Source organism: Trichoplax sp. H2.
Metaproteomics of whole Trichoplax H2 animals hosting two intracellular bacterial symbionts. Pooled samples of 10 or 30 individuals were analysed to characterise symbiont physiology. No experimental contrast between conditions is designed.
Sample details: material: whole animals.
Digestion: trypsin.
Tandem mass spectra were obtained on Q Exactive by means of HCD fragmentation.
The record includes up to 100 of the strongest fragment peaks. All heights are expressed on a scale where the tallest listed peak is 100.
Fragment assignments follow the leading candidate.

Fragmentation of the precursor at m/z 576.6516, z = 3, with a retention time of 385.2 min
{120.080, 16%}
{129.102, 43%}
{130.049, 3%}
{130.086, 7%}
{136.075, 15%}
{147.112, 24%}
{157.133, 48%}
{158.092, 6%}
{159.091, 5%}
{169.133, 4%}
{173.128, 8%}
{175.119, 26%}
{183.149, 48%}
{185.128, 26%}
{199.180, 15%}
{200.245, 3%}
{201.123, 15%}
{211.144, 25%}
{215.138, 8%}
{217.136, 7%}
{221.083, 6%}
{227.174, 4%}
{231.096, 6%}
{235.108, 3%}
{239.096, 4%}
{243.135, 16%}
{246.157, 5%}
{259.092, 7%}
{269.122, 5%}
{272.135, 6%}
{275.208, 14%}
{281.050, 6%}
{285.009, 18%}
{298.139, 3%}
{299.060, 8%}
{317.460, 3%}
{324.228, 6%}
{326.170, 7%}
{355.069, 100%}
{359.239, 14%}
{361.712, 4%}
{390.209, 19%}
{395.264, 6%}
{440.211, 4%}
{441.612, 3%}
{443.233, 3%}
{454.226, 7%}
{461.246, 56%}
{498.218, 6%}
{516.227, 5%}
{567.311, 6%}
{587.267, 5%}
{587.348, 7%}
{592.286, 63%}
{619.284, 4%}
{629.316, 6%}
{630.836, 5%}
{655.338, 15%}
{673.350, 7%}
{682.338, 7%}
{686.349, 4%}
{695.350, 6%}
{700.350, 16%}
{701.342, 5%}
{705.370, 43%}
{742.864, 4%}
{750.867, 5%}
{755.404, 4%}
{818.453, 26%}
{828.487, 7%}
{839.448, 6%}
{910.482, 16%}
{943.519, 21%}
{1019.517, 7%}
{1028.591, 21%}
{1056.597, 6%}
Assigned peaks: 157.13 (a2), 158.09 (y1-NH3), 175.12 (y1), 185.13 (b2), 272.14 (y2-NH3), 324.23 (int PIL), 390.21 (y3), 395.26 (int LAPI), 443.23 (y4-H2O), 461.25 (y4), 498.22 (b5-H2O), 516.23 (b5), 592.29 (y5), 629.32 (b6), 682.34 (b7-H2O), 700.35 (b7), 705.37 (y6), 818.45 (y7), 910.48 (b9), 1028.59 (y9)
Proposed peptides:
1. ALESDLAPILIMATNR 99%
PTMs: none
Chemical formula: C75H130N20O24S
Theoretical neutral mass: 1726.9288 Da
Mass error: +2.4 ppm
Matched intensity: 40%
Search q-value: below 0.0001
Precursor neutral mass: 1726.933 Da
Stretches of unproven order: A1-L2, E3-D5, P8-I9, T14-N15